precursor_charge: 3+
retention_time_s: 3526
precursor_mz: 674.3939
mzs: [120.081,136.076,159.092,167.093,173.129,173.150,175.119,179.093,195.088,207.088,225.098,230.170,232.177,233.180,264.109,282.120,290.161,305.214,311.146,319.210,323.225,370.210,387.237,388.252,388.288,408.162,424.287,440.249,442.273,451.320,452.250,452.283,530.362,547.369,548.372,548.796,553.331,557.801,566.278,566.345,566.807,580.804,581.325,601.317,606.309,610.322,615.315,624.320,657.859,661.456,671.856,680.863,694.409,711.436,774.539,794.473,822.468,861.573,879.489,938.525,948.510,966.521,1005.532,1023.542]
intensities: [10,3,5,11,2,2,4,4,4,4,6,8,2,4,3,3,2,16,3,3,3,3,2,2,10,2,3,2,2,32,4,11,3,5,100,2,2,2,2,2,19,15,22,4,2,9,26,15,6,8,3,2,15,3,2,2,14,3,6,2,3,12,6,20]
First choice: [+304.2071]-FELQGSGHSLLPK[+304.2071] (prob. 99%)
Modified residues: a TMTpro tag on the N-terminus and a TMTpro tag on K13 | Theoretical neutral mass: 2020.1603 Da | From protein: von Willebrand factor A domain-containing protein 8 (Vwa8, A0A0G2K3W1) | Location: 361-373 | Precursor neutral mass: 2020.160 Da
Peak assignments: 120.081 -> imm F | 167.093 -> int GH-CO | 195.088 -> int GH | 207.088 -> int HS-H2O | 225.098 -> int HS | 264.109 -> int SGH-H2O | 282.120 -> int SGH | 305.214 -> tag ion | 424.287 -> a1 | 451.320 -> y1 | 452.283 -> b1 | 530.362 -> y2-H2O | 548.372 -> y2 | 553.331 -> a2 | 580.804 -> b8++ | 581.325 -> b2 | 615.315 -> b9-H2O++ | 624.320 -> b9++ | 661.456 -> y3 | 671.856 -> b10-H2O++ | 680.863 -> b10++ | 694.409 -> b3 | 774.539 -> y4 | 794.473 -> a4 | 822.468 -> b4 | 861.573 -> y5 | 879.489 -> b5 | 938.525 -> a6 | 948.510 -> b6-H2O | 966.521 -> b6 | 1005.532 -> b7-H2O | 1023.542 -> b7

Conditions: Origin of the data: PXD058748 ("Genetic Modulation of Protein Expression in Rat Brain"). Organism(s): Rattus norvegicus. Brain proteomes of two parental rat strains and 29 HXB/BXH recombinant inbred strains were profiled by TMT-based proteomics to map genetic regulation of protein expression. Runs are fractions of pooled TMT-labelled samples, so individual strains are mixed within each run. Conditions of this sample: material: whole brain. For digestion, trypsin was used. Acquired on Orbitrap Fusion with HCD.